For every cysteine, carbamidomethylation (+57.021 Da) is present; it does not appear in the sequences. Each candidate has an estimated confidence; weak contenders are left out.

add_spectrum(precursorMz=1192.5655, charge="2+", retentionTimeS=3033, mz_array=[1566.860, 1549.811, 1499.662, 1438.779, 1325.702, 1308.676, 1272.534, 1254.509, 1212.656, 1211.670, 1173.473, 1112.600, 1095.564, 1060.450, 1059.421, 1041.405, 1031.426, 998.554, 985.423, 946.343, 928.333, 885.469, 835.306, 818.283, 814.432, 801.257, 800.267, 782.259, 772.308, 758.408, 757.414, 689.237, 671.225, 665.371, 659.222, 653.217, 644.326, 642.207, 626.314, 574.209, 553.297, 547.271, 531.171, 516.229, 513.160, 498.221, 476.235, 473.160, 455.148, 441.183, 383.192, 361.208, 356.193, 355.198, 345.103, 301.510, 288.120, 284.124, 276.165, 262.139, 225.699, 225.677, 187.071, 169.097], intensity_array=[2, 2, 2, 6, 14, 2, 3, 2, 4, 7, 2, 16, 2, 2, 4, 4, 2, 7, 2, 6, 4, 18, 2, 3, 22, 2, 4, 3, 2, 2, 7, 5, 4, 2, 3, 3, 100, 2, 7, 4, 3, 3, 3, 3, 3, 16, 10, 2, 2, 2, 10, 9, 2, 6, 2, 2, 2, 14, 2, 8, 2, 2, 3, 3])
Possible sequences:
* TGEGGGDDEQINVNLAGLPADVDK 0.99
Mods: none
Molecular formula: C98H158N28O41
Mass error: +1.1 ppm
Share of listed intensity explained: 85%
Cleavages seen: 17 of 23
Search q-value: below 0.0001
From protein: TerD family protein (OGH68_16525, A0ABY6IAE5)
Residues: 81-104
Species: Streptomyces peucetius
Precursor neutral mass: 2383.116 Da
Matched peaks: 169.097 PA internal, 187.071 GE internal, 262.139 y2, 284.124 PAD internal, 288.120 b3, 345.103 GGDD internal, 356.193 QIN internal, 361.208 y3, 383.192 PADV internal, 476.235 y4, 498.221 PADVD internal, 547.271 y5, 574.209 b7, 626.314 y6-H2O, 644.326 y6, 671.225 b8-H2O, 689.237 b8, 757.414 y7, 800.267 b9-H2O, 814.432 y8, 818.283 b9, 885.469 y9, 928.333 b10-H2O, 946.343 b10, 998.554 y10, 1031.426 a11, 1041.405 b11-H2O, 1059.421 b11, 1095.564 y11-NH3, 1112.600 y11, 1173.473 b12, 1211.670 y12, 1254.509 b13-H2O, 1272.534 b13, 1308.676 y13-NH3, 1325.702 y13, 1438.779 y14, 1499.662 b15, 1549.811 y15-NH3, 1566.860 y15

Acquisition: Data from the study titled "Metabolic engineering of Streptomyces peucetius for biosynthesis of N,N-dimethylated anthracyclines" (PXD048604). The sample analysed here came from Streptomyces peucetius subsp. caesius. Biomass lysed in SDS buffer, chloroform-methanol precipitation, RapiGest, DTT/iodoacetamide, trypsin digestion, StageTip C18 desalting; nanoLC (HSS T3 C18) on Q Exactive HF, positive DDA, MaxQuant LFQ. The protease used was trypsin. The spectra come from Q Exactive HF, and fragmentation was by HCD.